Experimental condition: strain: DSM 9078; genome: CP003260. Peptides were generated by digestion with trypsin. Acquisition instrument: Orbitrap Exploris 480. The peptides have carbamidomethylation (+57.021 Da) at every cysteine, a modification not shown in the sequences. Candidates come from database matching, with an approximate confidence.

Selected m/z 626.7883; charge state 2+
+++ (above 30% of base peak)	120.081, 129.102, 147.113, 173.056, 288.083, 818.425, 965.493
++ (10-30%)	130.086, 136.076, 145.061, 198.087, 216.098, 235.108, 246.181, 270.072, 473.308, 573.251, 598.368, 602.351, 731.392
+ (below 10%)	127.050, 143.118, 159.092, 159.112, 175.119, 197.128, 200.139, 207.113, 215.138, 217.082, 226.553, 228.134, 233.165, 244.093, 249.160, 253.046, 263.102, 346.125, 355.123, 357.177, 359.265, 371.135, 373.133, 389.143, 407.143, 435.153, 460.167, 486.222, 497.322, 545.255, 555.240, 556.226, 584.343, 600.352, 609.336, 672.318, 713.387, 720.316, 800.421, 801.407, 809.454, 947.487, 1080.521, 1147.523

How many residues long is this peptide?
Length: 11 residues.

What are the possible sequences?
DGDFSEENLVK (confident, 99%)

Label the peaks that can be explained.
120.081: F immonium | 129.102: y1-H2O | 130.086: y1-NH3 | 145.061: a2 | 147.113: y1 | 173.056: b2 | 200.139: internal NL-CO | 207.113: internal FS-CO | 216.098: internal EN-CO | 217.082: internal SE | 228.134: internal NL | 235.108: internal FS | 244.093: internal EN | 246.181: y2 | 263.102: internal DF | 270.072: b3-H2O | 288.083: b3 | 346.125: internal SEE | 355.123: internal EEN-H2O | 357.177: internal ENL | 359.265: y3 | 373.133: internal EEN | 435.153: b4 | 460.167: internal SEEN | 473.308: y4 | 486.222: internal EENL | 584.343: y5-H2O | 602.351: y5 | 713.387: y6-H2O | 731.392: y6 | 800.421: y7-H2O | 818.425: y7 | 947.487: y8-H2O | 965.493: y8 | 1080.521: y9

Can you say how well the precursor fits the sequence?
The theoretical m/z is 626.7882, which gives an error of +0.1 ppm.